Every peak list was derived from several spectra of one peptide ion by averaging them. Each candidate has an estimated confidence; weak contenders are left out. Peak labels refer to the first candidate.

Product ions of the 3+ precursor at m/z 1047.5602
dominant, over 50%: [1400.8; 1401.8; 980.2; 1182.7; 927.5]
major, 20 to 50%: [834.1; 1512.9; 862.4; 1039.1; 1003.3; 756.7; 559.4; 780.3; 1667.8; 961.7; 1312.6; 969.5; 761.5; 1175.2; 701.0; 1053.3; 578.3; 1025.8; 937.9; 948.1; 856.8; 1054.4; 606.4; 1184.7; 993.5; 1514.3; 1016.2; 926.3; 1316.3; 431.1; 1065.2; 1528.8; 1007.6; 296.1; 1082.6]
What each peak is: [(701.0, "y12++"), (761.5, "y6"), (862.4, "y7"), (961.7, "y8"), (980.2, "y17++"), (1065.2, "y19++"), (1182.7, "b11"), (1184.7, "y10-H2O"), (1400.8, "y12"), (1401.8, "y12 13C"), (1528.8, "y13")]
Assignment: VDIKPFAIQGLPM[+15.9949]SVQPTQLVTETLNER
Conf.: 90%
Could also be: none close
Mods: oxidation on M13
Elemental formula: C139H230N36O44S
Explained intensity: 36%
Protein's organism: Escherichia coli

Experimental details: The sample material stems from Escherichia coli. Fragmentation: HCD. Fragment masses are of low resolution, good to about 0.5 m/z.